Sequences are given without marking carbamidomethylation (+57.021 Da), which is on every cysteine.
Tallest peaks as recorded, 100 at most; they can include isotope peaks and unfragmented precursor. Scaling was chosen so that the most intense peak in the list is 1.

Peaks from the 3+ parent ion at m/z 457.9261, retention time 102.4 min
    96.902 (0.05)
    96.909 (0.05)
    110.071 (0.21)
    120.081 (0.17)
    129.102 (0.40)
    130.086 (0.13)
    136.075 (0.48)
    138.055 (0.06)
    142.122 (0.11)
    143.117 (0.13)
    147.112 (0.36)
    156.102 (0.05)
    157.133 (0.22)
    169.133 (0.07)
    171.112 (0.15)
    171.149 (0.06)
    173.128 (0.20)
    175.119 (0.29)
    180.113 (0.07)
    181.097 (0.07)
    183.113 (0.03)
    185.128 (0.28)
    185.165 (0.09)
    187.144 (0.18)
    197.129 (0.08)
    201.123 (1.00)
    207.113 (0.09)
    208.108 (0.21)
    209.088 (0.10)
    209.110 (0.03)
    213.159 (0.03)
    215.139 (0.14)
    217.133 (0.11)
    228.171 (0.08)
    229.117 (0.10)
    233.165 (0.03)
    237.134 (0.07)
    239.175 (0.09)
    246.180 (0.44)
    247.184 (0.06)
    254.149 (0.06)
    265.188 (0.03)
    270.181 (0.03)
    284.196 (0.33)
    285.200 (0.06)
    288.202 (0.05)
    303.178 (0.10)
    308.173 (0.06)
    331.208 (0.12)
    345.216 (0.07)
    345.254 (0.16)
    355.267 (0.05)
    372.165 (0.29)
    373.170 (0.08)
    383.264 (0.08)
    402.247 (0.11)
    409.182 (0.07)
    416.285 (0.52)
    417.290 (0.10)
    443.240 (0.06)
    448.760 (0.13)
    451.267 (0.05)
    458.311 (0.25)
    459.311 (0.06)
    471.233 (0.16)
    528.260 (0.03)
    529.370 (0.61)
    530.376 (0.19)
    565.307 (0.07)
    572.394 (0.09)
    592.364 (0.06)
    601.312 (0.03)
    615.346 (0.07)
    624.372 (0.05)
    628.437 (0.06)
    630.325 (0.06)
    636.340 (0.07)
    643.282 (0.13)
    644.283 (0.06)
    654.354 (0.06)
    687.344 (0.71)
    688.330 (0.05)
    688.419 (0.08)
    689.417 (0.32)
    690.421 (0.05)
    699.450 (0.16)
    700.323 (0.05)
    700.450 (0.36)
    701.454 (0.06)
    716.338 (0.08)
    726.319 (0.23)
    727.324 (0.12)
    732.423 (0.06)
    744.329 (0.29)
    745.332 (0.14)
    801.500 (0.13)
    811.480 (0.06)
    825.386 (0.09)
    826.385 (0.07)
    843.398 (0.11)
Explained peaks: [(147.11, "y1 +K"), (246.18, "y2 +V"), (173.13, "y3(2+) +V"), (416.29, "y4 +A"), (529.37, "y5 +I"), (265.19, "y5(2+)"), (628.44, "y6 +V"), (451.27, "y9(2+) +GDT"), (372.17, "b3 +YAH"), (471.23, "b4 +V"), (528.26, "b5 +G"), (643.28, "b6 +D"), (744.33, "b7 +T"), (843.40, "b8 +V"), (129.10, "y1-18"), (130.09, "y1-17"), (228.17, "y2-18"), (726.32, "b7-18"), (825.39, "b8-18"), (207.11, "a2"), (443.24, "a4"), (716.34, "a7"), (270.18, "internal-AVV"), (284.20, "internal-VIA"), (308.17, "internal-AHV"), (373.17, "internal-VGDT"), (383.26, "internal-VIAV"), (409.18, "internal-HVGD"), (110.07, "immonium H"), (136.08, "immonium Y"), (247.18, "y2 isotope"), (285.20, "internal-VIA isotope"), (417.29, "y4 isotope"), (530.38, "y5 isotope"), (644.28, "b6 isotope"), (727.32, "b7-18 isotope"), (745.33, "b7 isotope"), (826.39, "b8-18 isotope")]
Best match: YAHVGDTVIAVVK
Confidence: near certain
Formula: C63H102N16O18
Precursor mass error: +0.5 ppm
Cleavages seen: 10 of 12
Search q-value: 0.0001
Order taken from the database: Y1-H3

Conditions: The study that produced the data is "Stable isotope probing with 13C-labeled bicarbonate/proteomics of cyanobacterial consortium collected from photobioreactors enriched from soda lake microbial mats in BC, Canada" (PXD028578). Cell pellets lysed in SDT buffer with bead beating and heating; FASP tryptic digestion; nanoLC on 50 cm PepMap C18 column, 260 min gradient, Q Exactive Plus Orbitrap; 13C/12C of peptides by Calis-p. Proteolysis was carried out with trypsin. Dissociation method: HCD.